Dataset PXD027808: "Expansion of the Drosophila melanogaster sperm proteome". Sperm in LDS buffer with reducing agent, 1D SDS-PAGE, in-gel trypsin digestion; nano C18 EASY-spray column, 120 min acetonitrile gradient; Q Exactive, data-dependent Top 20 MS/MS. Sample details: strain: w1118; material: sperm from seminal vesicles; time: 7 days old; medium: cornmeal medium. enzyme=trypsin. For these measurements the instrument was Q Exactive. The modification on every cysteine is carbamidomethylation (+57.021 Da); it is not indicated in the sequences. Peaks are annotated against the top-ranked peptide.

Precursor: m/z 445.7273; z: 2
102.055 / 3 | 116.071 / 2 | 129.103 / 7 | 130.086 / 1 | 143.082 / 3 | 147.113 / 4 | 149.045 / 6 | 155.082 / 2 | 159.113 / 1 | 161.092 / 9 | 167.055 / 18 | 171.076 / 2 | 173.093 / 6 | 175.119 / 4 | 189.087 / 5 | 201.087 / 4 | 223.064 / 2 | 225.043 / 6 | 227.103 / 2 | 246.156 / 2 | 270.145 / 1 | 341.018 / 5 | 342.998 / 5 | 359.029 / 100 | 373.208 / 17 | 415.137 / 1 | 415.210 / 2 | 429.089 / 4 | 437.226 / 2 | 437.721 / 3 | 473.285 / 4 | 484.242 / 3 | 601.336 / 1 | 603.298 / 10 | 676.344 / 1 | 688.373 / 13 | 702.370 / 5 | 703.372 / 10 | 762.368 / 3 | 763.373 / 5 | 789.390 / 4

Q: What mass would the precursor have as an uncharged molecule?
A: With 1.00728 as the proton mass, (m/z − 1.00728) × 2 = 889.440 Da.

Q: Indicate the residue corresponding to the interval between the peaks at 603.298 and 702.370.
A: The peaks are 99.072 apart, matching valine (V) with residue mass 99.068.

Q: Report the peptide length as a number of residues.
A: Residues: 8.

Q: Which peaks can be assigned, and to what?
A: y1 +K (147.113), y3 +PE (373.208), y5 +TE (603.298), y6 +V (702.370), b2 +TS (189.087), y1-H2O (129.103), y1-NH3 (130.086), y4-H2O (484.242), b2-H2O (171.076), b3-H2O (270.145), a2 (161.092), E immonium (102.055)

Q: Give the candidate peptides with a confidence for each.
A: TSVTEPEK [99%]

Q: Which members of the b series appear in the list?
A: b2.

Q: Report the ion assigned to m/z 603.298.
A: At m/z 603.298 the ion is y5, which denotes the last 5 residues (TEPEK), charge 1+.